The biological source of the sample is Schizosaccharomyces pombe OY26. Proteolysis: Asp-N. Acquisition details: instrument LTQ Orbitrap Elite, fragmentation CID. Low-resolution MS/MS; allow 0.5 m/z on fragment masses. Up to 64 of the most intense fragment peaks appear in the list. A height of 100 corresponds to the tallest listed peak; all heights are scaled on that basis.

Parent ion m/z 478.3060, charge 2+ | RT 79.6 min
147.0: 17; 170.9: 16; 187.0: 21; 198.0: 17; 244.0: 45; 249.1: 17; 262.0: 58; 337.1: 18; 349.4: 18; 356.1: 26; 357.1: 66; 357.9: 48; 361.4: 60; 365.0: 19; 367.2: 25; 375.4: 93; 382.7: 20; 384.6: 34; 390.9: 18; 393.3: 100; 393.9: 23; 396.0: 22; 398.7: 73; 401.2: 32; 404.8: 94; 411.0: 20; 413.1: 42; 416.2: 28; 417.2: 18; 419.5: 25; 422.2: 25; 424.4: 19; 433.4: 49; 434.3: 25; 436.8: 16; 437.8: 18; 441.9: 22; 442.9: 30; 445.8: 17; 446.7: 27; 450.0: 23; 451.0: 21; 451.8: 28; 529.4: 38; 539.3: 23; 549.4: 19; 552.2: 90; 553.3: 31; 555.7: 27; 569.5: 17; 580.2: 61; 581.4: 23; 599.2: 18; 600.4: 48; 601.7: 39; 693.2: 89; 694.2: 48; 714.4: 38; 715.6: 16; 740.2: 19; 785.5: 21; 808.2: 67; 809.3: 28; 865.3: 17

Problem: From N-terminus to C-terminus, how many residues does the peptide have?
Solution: Its length is 9 residues.

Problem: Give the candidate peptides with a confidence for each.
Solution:
1) GLANAKRIL, 99%

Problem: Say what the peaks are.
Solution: {"y3": 401.2, "y4": 529.4, "y5": 600.4, "y6": 714.4, "y6++": 357.9, "y7": 785.5, "y7++": 393.3, "y8++": 450.0, "b2": 170.9, "b4": 356.1, "y6 M+1": 715.6}

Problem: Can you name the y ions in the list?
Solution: y3, y4, y5, y6, y7 and y8.